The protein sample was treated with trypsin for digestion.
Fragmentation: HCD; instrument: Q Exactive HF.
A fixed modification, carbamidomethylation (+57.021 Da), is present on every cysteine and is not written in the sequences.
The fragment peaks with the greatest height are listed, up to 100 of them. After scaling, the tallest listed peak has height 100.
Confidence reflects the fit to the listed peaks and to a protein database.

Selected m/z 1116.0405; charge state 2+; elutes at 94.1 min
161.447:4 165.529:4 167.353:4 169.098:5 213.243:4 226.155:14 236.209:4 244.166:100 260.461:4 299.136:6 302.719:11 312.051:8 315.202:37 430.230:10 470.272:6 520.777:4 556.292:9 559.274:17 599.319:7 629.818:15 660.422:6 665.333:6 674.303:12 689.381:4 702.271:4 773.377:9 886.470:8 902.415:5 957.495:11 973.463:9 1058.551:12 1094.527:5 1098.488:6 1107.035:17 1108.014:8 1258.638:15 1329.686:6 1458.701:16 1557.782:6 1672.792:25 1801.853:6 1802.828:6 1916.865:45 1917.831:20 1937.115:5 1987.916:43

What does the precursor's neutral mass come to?
Result 2230.066 Da; calc: (m/z − 1.00728) × 2.

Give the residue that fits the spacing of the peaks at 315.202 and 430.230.
Taking the difference yields 115.028, in agreement with aspartate (D), residue mass 115.027.

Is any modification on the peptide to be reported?
No modifications to list.

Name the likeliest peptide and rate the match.
RLAEESVTATAEAEVDEDAPK (confident, 99%)

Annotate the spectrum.
| m/z | ion |
|---|---|
| 244.17 | y2+ |
| 315.20 | y3+ |
| 430.23 | y4+ |
| 559.27 | y5+ |
| 674.30 | y6+ |
| 773.38 | y7+ |
| 902.42 | y8+ |
| 973.46 | y9+ |
| 470.27 | b4+ |
| 599.32 | b5+ |
| 886.47 | b8+ |
| 957.50 | b9+ |
| 1058.55 | b10+ |
| 1258.64 | b12+ |
| 629.82 | b12++ |
| 1329.69 | b13+ |
| 665.33 | b13++ |
| 1458.70 | b14+ |
| 1557.78 | b15+ |
| 1672.79 | b16+ |
| 1801.85 | b17+ |
| 1916.87 | b18+ |
| 1987.92 | b19+ |
| 226.16 | y2-H2O+ |
| 520.78 | b10-H2O++ |
| 556.29 | b11-H2O++ |
| 1107.04 | precursor-H2O++ |
| 169.10 | int(AP) |

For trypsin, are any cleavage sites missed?
Missed cleavages: 1; C-terminal to R1.

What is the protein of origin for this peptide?
Nucleolar protein 56 (nol-56, Q21276, Caenorhabditis elegans), residues 454 to 474.

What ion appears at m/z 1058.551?
The ion at m/z 1058.551 is b10+, corresponding to the first 10 residues (RLAEESVTAT), charge 1+.